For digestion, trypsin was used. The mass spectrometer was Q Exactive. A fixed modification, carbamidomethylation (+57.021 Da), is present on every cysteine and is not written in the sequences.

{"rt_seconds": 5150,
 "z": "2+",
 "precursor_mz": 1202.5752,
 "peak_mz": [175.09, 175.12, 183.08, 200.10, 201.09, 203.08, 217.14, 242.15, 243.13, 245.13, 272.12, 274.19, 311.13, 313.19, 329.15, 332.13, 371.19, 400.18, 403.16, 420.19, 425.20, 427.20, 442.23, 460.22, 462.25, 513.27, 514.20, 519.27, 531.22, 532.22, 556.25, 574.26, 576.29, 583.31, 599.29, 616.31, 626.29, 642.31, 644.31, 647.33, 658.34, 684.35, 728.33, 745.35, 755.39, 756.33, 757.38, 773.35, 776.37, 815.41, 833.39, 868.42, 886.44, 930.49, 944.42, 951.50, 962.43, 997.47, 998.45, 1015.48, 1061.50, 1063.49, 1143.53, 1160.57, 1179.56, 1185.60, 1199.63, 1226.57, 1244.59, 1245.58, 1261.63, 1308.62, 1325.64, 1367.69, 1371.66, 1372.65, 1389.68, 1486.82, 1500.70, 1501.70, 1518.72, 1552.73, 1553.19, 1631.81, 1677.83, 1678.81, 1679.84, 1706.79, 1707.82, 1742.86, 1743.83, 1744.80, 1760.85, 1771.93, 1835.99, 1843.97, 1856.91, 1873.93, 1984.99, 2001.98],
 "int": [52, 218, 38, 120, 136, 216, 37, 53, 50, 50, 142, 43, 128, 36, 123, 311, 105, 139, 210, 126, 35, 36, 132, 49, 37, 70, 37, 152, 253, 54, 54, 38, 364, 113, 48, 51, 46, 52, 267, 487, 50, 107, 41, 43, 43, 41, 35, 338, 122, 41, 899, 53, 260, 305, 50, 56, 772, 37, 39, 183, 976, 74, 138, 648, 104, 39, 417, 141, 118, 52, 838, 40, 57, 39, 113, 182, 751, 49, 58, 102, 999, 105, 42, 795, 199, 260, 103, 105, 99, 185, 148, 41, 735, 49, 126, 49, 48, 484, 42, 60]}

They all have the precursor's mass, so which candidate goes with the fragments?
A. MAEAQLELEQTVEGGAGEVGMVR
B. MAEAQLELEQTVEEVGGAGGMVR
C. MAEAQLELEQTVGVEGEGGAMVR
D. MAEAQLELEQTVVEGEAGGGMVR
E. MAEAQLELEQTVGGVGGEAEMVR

D - MAEAQLELEQTVVEGEAGGGMVR.

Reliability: 99%
Marked peaks: y(1) (175.12), y(2) (274.19), y(4) (462.25), y(5) (519.27), y(6) (576.29), y(7) (647.33), y(8) (776.37), y(9) (833.39), y(10) (962.43), y(11) (1061.50), y(12) (1160.57), y(13) (1261.63), y(14) (1389.68), y(15) (1518.72), y(16) (1631.81), y(17) (1760.85), y(18) (1873.93), y(19) (2001.98), b(2) (203.08), b(3) (332.13), b(4) (403.16), b(5) (531.22), b(6) (644.31), b(7) (773.35), b(8) (886.44), b(9) (1015.48), b(10) (1143.53), b(11) (1244.59), y(10)-H2O (944.42), y(14)-H2O (1371.66), y(14)-NH3 (1372.65), y(15)-H2O (1500.70), y(15)-NH3 (1501.70), y(17)-H2O (1742.86), y(17)-NH3 (1743.83), y(18)-NH3 (1856.91), b(5)-NH3 (514.20), b(6)-H2O (626.29), b(7)-NH3 (756.33), b(8)-H2O (868.42), b(9)-H2O (997.47), b(9)-NH3 (998.45), b(11)-H2O (1226.57), b(12)-H2O (1325.64), a(2) (175.09), a(6) (616.31), a(7) (745.35), internal AE-H2O (183.08), internal AQ (200.10), internal AE (201.09), internal QL (242.15), internal LE (243.13), internal AEA (272.12), internal EAQ-H2O (311.13), internal AQL (313.19), internal EAQ (329.15), internal QLE (371.19), internal AEAQ (400.18)